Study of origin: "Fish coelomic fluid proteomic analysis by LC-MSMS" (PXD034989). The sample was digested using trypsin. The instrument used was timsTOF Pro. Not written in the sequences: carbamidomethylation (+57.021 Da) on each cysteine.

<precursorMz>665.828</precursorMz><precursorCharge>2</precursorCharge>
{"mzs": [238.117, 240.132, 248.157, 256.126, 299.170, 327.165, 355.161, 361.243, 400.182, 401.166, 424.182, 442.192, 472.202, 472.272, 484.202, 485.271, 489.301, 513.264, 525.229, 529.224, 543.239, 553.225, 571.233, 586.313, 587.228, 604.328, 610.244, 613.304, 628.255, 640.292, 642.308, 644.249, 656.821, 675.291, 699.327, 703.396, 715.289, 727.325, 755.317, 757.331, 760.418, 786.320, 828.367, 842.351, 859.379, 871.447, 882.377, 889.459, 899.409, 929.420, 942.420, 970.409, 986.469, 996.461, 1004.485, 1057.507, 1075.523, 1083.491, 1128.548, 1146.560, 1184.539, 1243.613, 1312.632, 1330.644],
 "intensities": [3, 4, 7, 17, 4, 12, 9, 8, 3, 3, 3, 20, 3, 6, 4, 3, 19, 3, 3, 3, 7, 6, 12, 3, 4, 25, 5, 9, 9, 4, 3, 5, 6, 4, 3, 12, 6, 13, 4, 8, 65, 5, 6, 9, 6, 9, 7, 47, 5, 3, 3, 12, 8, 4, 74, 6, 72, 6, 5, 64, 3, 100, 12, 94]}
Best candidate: SPAADEGVDQITK 0.99
Elemental formula: C55H91N15O23
Calculated monoisotopic mass: 1329.6412 Da
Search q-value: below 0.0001
Neutral mass: 1329.641 Da
Order taken from the database: none
Fragment annotation:
1243.613 → y12
1330.644 → parent
1004.485 → y9
1075.523 → y10
760.418 → y7
1146.560 → y11
889.459 → y8
604.328 → y5
442.192 → b5
489.301 → y4
256.126 → b3
727.325 → b8
571.233 → b6
327.165 → b4
703.396 → y6
970.409 → b10
355.161 → PAAD internal
613.304 → y12-H2O++
871.447 → y8-H2O
628.255 → b7
842.351 → b9
986.469 → y9-H2O
361.243 → y3
543.239 → a6
248.157 → y2
1083.491 → b11
656.821 → parent-H2O++
1057.507 → y10-H2O
472.272 → y4-NH3
553.225 → b6-H2O
610.244 → b7-H2O
1128.548 → y11-H2O
484.202 → PAADE internal
240.132 → PAA internal
299.170 → a4
1184.539 → b12
238.117 → b3-H2O
401.166 → DEGV internal
424.182 → b5-H2O
699.327 → a8
586.313 → y5-H2O
400.182 → GVDQ internal